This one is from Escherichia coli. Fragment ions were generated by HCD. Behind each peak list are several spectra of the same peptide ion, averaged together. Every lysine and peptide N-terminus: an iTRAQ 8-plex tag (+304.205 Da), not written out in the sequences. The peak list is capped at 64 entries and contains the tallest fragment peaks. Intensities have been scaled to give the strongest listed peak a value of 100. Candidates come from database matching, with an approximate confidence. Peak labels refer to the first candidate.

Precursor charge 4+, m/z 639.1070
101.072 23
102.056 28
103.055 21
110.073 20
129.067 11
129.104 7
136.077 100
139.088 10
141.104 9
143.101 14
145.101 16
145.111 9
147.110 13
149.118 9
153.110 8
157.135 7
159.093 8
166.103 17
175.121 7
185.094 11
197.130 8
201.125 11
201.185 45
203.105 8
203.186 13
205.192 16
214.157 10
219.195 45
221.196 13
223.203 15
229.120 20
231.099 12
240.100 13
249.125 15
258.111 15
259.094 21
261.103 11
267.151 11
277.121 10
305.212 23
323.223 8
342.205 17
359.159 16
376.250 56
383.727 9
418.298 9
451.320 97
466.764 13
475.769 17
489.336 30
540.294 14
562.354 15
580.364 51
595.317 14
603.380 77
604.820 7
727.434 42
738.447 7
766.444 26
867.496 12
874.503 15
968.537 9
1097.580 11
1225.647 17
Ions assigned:
imm(Q): 101.07
imm(E): 102.06
imm(Y): 136.08
internal-TT-18: 185.09
internal-LD-28: 201.13
internal-TT: 203.11
internal-LD: 229.12
internal-TE: 231.10
internal-EQ-18: 240.10
internal-FE-28: 249.13
internal-EQ: 258.11
internal-FE: 277.12
whole tag: 305.21
internal-ILD: 342.21
internal-TEQ: 359.16
b1: 376.25
y1: 451.32
b2: 489.34
y2-18: 562.35
y2: 580.36
b3: 603.38
y3: 727.43
a4: 738.45
b4: 766.44
b5: 867.50
y4: 874.50
b6: 968.54
b7: 1097.58
b8: 1225.65
Call: ALNYTTEQILDLFFEK - 0.99
Modifications: only the fixed ones
Chemical formula: C105[13C]14H185N25[15N]2O34
Monoisotopic mass: 2552.3988 Da
Intensity explained: 62%
Backbone bonds with an ion: 12 of 15